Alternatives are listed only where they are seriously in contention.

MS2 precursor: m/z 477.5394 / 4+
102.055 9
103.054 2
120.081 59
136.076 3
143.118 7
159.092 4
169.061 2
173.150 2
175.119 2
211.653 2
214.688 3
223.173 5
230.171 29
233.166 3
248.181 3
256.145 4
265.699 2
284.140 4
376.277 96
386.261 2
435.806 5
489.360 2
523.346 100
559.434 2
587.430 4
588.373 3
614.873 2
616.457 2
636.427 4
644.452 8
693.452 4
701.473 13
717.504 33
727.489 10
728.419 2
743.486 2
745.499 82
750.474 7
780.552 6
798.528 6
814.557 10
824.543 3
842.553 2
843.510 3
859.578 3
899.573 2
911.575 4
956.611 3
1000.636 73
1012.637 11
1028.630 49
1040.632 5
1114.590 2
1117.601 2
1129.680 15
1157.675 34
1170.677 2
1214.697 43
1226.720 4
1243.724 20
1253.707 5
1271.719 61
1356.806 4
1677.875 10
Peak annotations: y_1 376.277, y_2 523.346, y_3 636.427, y_4 693.452, y_5 750.474, b_1 587.430, b_2 644.452, b_3 745.499, b_4 842.553, b_5 1028.630, b_6 1157.675, b_7 1214.697, b_8 1271.719, b_3-H2O 727.489, b_4-H2O 824.543, b_8-H2O 1253.707, a_1 559.434, a_2 616.457, a_3 717.504, a_4 814.557, a_5 1000.636, a_6 1129.680, a_8 1243.724, int PW-CO 256.145, int PW 284.140, immonium E 102.055, immonium F 120.081, immonium W 159.092, tag ion 230.171
Candidates, best first:
- (+229.16)-K(+229.16)GTPWEGGLFK(+229.16), probability 0.99
PTMs: a TMT 6/10/11-plex tag on the N-terminus, a TMT 6/10/11-plex tag on K1 and a TMT 6/10/11-plex tag on K11
Monoisotopic mass: 1906.1285 Da
Intensity explained: 85%
Bonds covered: 10 of 10
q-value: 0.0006
Source protein: SUMO-conjugating enzyme UBC9 (UBE2I, P63279)
Organism: Homo sapiens
Neutral mass: 1906.128 Da
Order not fixed by the main ion series: none

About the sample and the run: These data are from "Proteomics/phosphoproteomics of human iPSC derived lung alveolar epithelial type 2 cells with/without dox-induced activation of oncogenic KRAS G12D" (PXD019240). Species: Homo sapiens. Experimental condition: strain: iPSC line with NKX2-1 GFP and SFTPC tdTomato reporters; material: iPSC-derived alveolar epithelial type 2 cells; genotype: doxycycline-inducible KRAS G12D in AAVS1; extract: whole proteome; tmt mix: doxycycline vs vehicle. Peptides were generated by digestion with trypsin. The data come from Q Exactive HF-X. Peaks come from MaxQuant's processed lists, in which most multiply charged fragments are given as 1+.